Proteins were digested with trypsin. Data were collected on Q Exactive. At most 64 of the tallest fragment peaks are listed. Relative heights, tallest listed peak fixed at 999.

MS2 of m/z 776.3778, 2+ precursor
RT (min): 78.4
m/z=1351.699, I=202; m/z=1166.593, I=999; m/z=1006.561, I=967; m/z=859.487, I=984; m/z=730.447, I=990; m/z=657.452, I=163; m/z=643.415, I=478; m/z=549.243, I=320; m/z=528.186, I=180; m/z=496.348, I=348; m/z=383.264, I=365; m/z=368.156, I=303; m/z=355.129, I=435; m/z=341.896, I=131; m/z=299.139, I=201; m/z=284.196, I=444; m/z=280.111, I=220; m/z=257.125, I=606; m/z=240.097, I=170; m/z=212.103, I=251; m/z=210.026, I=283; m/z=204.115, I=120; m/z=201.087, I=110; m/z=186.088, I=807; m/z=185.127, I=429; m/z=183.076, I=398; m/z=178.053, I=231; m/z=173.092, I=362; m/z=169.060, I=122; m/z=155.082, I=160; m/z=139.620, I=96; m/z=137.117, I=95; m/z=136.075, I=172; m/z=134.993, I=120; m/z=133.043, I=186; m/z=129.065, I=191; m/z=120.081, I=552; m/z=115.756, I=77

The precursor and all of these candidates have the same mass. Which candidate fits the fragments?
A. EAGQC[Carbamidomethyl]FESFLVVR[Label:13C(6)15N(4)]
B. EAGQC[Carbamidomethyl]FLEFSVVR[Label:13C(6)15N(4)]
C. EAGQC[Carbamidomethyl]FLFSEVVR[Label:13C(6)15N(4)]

A

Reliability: 0.99
Fragment ions: 1166.593 y(9); 730.447 y(6); 859.487 y(7); 1006.561 y(8); 186.088 int(GQ); 257.125 int(AGQ); 120.081 Imm-F; 643.415 y(5); 284.196 y(2); 185.127 y(1); 183.076 b(2)-H2O; 383.264 y(3); 173.092 a(2); 496.348 y(4); 368.156 b(4)-H2O; 129.065 int(AG); 133.043 Imm-C(cam); 528.186 b(5)-H2O; 240.097 b(3)-H2O; 201.087 b(2)